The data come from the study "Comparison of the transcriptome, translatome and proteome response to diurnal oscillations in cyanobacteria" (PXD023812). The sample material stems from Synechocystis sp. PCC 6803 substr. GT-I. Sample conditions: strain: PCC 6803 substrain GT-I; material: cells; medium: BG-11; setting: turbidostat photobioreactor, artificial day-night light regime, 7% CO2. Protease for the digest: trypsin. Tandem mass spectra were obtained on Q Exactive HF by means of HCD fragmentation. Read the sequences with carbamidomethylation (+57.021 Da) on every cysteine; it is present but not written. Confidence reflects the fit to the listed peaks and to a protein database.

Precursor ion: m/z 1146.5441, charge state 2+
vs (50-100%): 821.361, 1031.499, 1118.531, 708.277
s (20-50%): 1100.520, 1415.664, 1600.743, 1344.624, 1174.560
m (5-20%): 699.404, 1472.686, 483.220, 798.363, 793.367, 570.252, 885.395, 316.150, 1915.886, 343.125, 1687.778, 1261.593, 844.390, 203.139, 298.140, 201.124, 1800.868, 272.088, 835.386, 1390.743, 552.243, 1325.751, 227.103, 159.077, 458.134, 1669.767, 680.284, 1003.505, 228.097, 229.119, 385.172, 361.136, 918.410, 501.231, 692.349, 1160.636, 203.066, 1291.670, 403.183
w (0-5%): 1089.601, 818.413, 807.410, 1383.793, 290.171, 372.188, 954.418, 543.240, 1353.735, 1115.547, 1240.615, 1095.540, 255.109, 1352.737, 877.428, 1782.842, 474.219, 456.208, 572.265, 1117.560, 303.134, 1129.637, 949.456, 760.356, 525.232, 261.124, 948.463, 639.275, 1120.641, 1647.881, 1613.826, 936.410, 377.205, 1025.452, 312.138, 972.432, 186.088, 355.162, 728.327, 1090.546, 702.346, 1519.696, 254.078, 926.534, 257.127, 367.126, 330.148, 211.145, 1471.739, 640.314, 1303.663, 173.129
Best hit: (pyro)-QECGLHLPLSPEAGQSLDSSAL (0.99)
PTMs: cyclisation to pyroglutamate on the N-terminus
Elemental formula: C97H154N26O36S
Calculated monoisotopic mass: 2291.0740 Da
Precursor mass error: -0.1 ppm
Explained intensity: 73%
Cleavages seen: 15 of 21
From protein: Phosphoadenosine 5'-phosphosulfate reductase (cysH, P72794)
Taxon: Synechocystis sp.
Observed mass: 2291.074 Da
Stretches of unproven order: Q1-G4, L5-H6, P11-E12, A21-L22
Peaks accounted for: 159.077 SA internal | 173.129 LS-CO internal | 186.088 GQ internal | 201.124 LS internal | 203.066 DS internal | 203.139 y2 | 211.145 LP internal | 227.103 PE internal | 229.119 LD internal | 257.127 AGQ internal | 290.171 y3 | 298.140 PEA internal | 316.150 SLD internal | 355.162 PEAG internal | 361.136 DSSA internal | 377.205 y4 | 385.172 SPEA internal | 403.183 SLDS internal | 458.134 b4 | 474.219 y5-H2O | 483.220 PEAGQ internal | 570.252 PEAGQS internal | 680.284 a6 | 692.349 y7 | 708.277 b6 | 728.327 b14-NH3^2+ | 793.367 a7 | 821.361 b7 | 835.386 b16-H2O^2+ | 844.390 b16^2+ | 877.428 y9 | 918.410 b8 | 948.463 y10 | 1003.505 a9 | 1031.499 b9 | 1100.520 b10-H2O | 1118.531 b10 | 1174.560 y12 | 1261.593 y13 | 1344.624 b12 | 1415.664 b13 | 1471.739 y15 | 1472.686 b14 | 1600.743 b15 | 1669.767 b16-H2O | 1687.778 b16 | 1782.842 b17-H2O | 1800.868 b17 | 1915.886 b18